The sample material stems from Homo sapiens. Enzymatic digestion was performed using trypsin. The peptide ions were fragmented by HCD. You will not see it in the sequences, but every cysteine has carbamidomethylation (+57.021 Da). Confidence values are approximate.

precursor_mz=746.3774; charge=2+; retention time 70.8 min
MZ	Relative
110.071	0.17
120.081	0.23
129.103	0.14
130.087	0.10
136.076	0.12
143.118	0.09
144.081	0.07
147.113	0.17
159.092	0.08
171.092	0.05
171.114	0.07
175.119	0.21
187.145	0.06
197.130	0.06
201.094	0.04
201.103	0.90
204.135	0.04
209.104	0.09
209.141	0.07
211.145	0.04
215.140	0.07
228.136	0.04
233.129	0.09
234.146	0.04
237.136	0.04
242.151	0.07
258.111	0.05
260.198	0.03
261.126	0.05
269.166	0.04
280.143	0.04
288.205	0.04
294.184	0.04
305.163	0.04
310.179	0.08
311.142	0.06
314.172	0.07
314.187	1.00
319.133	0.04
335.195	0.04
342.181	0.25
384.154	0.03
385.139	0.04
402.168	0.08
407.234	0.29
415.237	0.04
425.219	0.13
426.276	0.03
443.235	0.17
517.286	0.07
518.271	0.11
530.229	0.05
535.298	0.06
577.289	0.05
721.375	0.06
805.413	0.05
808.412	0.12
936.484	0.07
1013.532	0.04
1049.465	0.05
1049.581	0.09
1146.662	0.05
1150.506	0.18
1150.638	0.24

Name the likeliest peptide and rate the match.
(+42.01)-WLTIQSGEQPYK (0.99)

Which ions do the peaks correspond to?
314.19 → a2
201.10 → a1
407.23 → y3
342.18 → b2
147.11 → y1
443.24 → b3
129.10 → y1-H2O
425.22 → b3-H2O
136.08 → immonium Y
518.27 → y4-NH3
130.09 → y1-NH3
233.13 → int. PY-CO
310.18 → y2
402.17 → int. QSGE
159.09 → immonium W
242.15 → int. IQ
517.29 → y4-H2O
215.14 → int. LT
187.15 → int. LT-CO
535.30 → y4
197.13 → int. LT-H2O
258.11 → int. EQ
261.13 → int. PY
415.24 → a3

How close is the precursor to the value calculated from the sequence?
The error is -0.2 ppm relative to the theoretical m/z of 746.3775.

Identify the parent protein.
NADH dehydrogenase [ubiquinone] iron-sulfur protein 5 (NDUFS5, O43920), residues 17 to 28.

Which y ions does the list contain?
y1, y2, y3 and y4.